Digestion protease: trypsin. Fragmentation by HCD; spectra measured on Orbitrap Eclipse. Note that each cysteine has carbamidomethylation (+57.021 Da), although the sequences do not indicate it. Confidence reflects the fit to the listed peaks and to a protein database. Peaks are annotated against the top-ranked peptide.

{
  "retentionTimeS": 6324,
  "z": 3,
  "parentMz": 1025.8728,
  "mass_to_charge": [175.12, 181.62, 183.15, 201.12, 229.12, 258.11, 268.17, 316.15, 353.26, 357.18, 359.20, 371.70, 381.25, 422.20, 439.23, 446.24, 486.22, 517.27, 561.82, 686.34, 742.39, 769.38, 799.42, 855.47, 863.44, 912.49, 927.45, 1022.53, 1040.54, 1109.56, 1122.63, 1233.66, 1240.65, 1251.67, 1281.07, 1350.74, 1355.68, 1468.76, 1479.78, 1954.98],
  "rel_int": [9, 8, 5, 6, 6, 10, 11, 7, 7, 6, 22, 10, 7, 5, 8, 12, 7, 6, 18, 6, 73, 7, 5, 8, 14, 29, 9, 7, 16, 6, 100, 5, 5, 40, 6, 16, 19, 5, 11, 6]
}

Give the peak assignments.
175.12 y1, 201.12 LS internal, 229.12 LD internal, 258.11 QE internal, 268.17 PLG internal, 316.15 SLD internal, 357.18 DLQ internal, 359.20 y3, 371.70 y7++, 381.25 PLGL internal, 422.20 b5-NH3, 439.23 b5, 446.24 y4, 486.22 DLQE internal, 517.27 y5, 561.82 y11++, 742.39 y7, 769.38 b9, 855.47 y8, 912.49 y9, 927.45 b11, 1022.53 b12-H2O, 1040.54 b12, 1109.56 b13-H2O, 1122.63 y11, 1233.66 y12-H2O, 1240.65 b14, 1251.67 y12, 1350.74 y13, 1355.68 b15, 1468.76 b16, 1479.78 y14

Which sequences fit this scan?
GPGQVSTAASALSLDLQEVEPLGLPQASPSR - 99%

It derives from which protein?
Enhancer of mRNA-decapping protein 4 (Edc4, A0A9J7FMR8), residues 714 to 744 (not unique: other genes encoding it, 1).

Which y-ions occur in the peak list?
y1, y3, y4, y5, y7, y8, y9, y11, y12, y13 and y14.